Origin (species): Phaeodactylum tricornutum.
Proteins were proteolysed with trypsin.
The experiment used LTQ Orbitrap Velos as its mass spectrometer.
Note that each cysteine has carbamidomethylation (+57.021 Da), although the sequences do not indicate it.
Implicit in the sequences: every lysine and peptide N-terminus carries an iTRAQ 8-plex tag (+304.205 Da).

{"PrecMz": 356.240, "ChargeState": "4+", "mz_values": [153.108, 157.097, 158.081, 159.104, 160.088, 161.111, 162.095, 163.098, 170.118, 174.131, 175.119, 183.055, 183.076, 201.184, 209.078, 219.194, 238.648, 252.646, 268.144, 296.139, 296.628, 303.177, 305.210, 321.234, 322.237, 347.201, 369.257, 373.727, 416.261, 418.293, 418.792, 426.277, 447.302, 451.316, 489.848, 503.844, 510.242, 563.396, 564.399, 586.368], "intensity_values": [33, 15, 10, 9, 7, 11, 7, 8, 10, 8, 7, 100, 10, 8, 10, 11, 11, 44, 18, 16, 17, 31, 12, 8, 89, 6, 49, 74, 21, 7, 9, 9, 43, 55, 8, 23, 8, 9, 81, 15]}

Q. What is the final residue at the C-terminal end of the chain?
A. R, arginine.

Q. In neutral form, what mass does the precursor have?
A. Applying (m/z − 1.00728) × 4 yields 1420.931 Da.

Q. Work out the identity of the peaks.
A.
| m/z | ion |
|---|---|
| 175.119 | y1 |
| 303.177 | y3 |
| 416.261 | y4 |
| 586.368 | y6 |
| 369.257 | b1²⁺ |
| 418.792 | b2²⁺ |
| 447.302 | b3²⁺ |
| 503.844 | b4²⁺ |
| 305.210 | tag ion |

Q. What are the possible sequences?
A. KVGLIGAR - high

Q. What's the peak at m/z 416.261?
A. Assignment for m/z 416.261: y4, i.e. the last 4 residues (IGAR), charge 1+.

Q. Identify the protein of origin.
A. 60S ribosomal protein L8 (PTTT1_LOCUS7106, A0A8J9X1P9), residues 228 to 235.

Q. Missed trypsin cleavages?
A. It contains 1, located after K1.

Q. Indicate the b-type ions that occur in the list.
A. b1, b2, b3 and b4.